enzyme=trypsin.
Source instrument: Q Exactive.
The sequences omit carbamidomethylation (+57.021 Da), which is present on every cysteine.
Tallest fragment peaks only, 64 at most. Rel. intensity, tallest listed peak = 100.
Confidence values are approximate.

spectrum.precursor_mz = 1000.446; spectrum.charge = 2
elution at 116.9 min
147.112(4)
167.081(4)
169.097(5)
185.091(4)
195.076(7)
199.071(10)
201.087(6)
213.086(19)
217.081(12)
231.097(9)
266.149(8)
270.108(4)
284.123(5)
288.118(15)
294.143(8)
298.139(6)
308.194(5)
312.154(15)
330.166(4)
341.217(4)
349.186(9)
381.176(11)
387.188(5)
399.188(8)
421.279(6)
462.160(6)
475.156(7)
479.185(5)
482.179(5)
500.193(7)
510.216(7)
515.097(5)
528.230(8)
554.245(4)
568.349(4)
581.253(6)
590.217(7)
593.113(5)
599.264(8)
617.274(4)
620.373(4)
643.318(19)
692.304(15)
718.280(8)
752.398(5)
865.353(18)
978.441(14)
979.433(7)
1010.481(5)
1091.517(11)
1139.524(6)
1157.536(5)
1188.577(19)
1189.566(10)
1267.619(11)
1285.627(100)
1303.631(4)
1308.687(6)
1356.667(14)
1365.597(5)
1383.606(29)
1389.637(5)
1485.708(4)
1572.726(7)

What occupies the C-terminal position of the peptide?
Lysine, symbol K.

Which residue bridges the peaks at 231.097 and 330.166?
The interval measures 99.069 and matches valine (V), residue mass 99.068.

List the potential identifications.
1. ETVSEAPPLLFS[+79.9663]DEEEK (confidence 0.99)

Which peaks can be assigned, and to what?
147.112,y1
1383.606,y11
692.304,y11 2+
231.097,b2
330.166,b3
617.274,b6
387.188,y3-H2O
718.280,y6-H3PO4
865.353,y7-H3PO4
978.441,y8-H3PO4
1091.517,y9-H3PO4
1188.577,y10-H3PO4
1285.627,y11-H3PO4
1365.597,y11-H2O
643.318,y11-H3PO4 2+
1356.667,y12-H3PO4
1485.708,y13-H3PO4
1572.726,y14-H3PO4
213.086,b2-H2O
312.154,b3-H2O
399.188,b4-H2O
528.230,b5-H2O
599.264,b6-H2O
169.097,AP internal
199.071,SE-H2O internal
201.087,EA internal
217.081,SE internal
266.149,APP internal
270.108,SEA-H2O internal
288.118,SEA internal
298.139,EAP internal
308.194,PPL internal
421.279,PPLL internal
568.349,PPLLF internal

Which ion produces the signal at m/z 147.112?
The ion y1 gives the peak at m/z 147.112; it corresponds to the last residue (K), charge 1+.

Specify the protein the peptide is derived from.
FAM21/CAPZIP domain-containing protein (LOC719082, F7FAX7, Macaca mulatta), residues 715 to 731; it is shared, with other genes numbering 2.

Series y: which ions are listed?
y1 and y11.

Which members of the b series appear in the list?
b2, b3 and b6.